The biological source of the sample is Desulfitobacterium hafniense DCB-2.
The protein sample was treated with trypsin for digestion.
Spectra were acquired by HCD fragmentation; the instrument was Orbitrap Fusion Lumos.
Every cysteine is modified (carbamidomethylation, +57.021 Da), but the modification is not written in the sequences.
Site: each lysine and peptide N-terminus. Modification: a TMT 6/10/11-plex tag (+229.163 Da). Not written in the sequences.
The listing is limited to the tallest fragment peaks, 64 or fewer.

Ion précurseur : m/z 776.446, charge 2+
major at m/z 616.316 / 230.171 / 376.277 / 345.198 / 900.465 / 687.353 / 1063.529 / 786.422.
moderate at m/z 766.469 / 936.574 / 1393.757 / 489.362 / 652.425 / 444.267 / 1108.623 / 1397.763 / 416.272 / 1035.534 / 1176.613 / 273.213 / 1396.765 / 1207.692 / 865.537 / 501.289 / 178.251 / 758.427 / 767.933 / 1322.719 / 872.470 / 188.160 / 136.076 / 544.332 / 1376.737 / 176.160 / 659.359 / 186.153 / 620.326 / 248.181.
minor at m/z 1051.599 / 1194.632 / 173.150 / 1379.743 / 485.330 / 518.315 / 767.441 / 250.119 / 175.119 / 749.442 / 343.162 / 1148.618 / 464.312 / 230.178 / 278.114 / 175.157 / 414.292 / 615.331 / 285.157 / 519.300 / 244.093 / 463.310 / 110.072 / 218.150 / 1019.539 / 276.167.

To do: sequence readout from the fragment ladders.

For precursor m/z 776.446 and charge 2+: neutral mass 1550.877 Da.

The y-ion series, read from the C-terminus, with a start of 19.018 (water plus a proton):
y1 376.277: +357.259 = K(+229.16)
y2 489.362: +113.085 = L/I
y3 652.425: +163.063 = Y
y4 766.469: +114.044 = N
y5 865.537: +99.068 = V
y6 936.574: +71.037 = A
y7 1051.599: +115.025 = D
y8 1108.623: +57.024 = G
y9 1207.692: +99.069 = V
The last y ion falls 344.19 short of MH+, which corresponds to maybe D, after taking off the terminal +229.16

Here is the b series, read from the N-terminus and starting from a proton (1.007):
b1 345.198: +344.191 = maybe D, after taking off the terminal +229.16
b2 444.267: +99.069 = V
b3 501.289: +57.022 = G
b4 616.316: +115.027 = D
b5 687.353: +71.037 = A
b6 786.422: +99.069 = V
b7 900.465: +114.043 = N
b8 1063.529: +163.064 = Y
b9 1176.613: +113.084 = L/I
Subtracting water and the last b ion from MH+: 357.26 = K(+229.16)

Combined: [gap 344.191]VGDAVNYLK. These steps give only the mass of each gap. Mass does not tell L from I, so L stands for either.

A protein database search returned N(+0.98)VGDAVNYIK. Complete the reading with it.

344.191 = (+229.16)-N(+0.98) (calculated 344.190)
Total: 1550.871 Da calculated, 1550.877 Da from the precursor.

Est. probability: 0.99
Fragment assignments:
376.277 → y1
489.362 → y2
652.425 → y3
766.469 → y4
865.537 → y5
936.574 → y6
1051.599 → y7
1108.623 → y8
1207.692 → y9
345.198 → b1
444.267 → b2
501.289 → b3
616.316 → b4
687.353 → b5
786.422 → b6
900.465 → b7
1063.529 → b8
1176.613 → b9
749.442 → y4-NH3
416.272 → a2
659.359 → a5
758.427 → a6
872.470 → a7
1035.534 → a8
1148.618 → a9
767.441 → precursor-H2O++
767.933 → precursor-NH3++
244.093 → internal-GDA
250.119 → internal-NY-CO
278.114 → internal-NY
285.157 → internal-AVN
343.162 → internal-VGDA
136.076 → Y immonium
230.171 → cleaved tag